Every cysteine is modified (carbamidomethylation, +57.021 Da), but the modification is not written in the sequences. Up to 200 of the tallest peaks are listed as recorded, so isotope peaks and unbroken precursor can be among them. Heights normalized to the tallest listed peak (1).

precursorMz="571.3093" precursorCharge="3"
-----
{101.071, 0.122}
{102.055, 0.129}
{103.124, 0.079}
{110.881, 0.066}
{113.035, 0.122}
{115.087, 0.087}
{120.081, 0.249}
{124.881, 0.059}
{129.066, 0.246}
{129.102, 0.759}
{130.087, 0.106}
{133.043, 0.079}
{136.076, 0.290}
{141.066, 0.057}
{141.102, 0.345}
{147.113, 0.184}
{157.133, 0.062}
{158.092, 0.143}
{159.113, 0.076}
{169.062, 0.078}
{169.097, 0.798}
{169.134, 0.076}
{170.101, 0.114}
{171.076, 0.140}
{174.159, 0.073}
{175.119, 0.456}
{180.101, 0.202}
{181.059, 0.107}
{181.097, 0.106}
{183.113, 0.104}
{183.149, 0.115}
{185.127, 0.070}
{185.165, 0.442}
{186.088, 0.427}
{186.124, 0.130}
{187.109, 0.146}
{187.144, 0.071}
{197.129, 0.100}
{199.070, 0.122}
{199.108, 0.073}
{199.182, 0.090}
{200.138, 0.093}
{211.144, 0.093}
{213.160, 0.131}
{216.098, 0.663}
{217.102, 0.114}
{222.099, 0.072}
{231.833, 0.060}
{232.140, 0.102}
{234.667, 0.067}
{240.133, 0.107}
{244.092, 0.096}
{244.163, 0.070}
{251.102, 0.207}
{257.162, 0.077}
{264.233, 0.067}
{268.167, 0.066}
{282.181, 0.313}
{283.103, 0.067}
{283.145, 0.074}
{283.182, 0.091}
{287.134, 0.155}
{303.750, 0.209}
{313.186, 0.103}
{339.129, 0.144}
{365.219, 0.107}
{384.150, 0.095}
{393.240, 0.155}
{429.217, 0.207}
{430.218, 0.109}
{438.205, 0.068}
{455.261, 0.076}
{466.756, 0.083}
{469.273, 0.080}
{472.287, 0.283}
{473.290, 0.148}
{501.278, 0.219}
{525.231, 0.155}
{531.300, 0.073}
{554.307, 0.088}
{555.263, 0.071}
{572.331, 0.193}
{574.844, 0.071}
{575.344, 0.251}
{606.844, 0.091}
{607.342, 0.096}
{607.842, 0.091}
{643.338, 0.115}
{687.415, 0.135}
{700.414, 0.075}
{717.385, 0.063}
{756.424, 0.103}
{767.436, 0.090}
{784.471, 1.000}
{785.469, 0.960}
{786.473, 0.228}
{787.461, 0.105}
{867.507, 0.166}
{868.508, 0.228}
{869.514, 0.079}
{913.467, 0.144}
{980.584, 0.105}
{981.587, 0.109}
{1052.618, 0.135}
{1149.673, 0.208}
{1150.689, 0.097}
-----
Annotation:
175.119 → y1
472.287 → y4
687.415 → y6
784.471 → y7
606.844 → y11(2+)
216.098 → b2
287.134 → b3
158.092 → y1-17
257.162 → y2-17
455.261 → y4-17
767.436 → y7-17
867.507 → y8-64
980.584 → y9-64
574.844 → y11-64(2+)
199.070 → b2-17
384.150 → b4-17
268.167 → internal VPA
282.181 → internal PAL
313.186 → internal PSK
429.217 → internal PALM[Oxidation]
217.102 → b2+i
283.182 → internal PAL+i
430.218 → internal PALM[Oxidation]+i
473.290 → y4+i
607.342 → y11(2+)+i
607.842 → y11(2+)+2i
785.469 → y7+i
786.473 → y7+2i
981.587 → y9-64+i
Interpretation: TNANVPALM[Oxidation]PSKPTVR, probable
PTMs: oxidation on M9; Molecular formula: C73H126N22O23S; Intensity explained: 36%; Measured neutral mass: 1710.906 Da

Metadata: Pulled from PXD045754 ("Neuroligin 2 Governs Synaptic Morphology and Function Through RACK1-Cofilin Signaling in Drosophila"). Material from Drosophila melanogaster was analysed. The study asks how Drosophila Neuroligin 2 (DNlg2) controls F-actin assembly at the neuromuscular junction. Mass spectrometry was used to find DNlg2-interacting proteins. One experiment used GFP-Trap pull-down of EGFP-tagged DNlg2 against a GFP-only control. The other used GST pull-downs of the extracellular and intracellular DNlg2 fragments incubated with adult fly head lysate. Conditions of this sample: extract: affinity pull-down. Cleavage enzyme: trypsin. These are HCD spectra acquired on Q Exactive.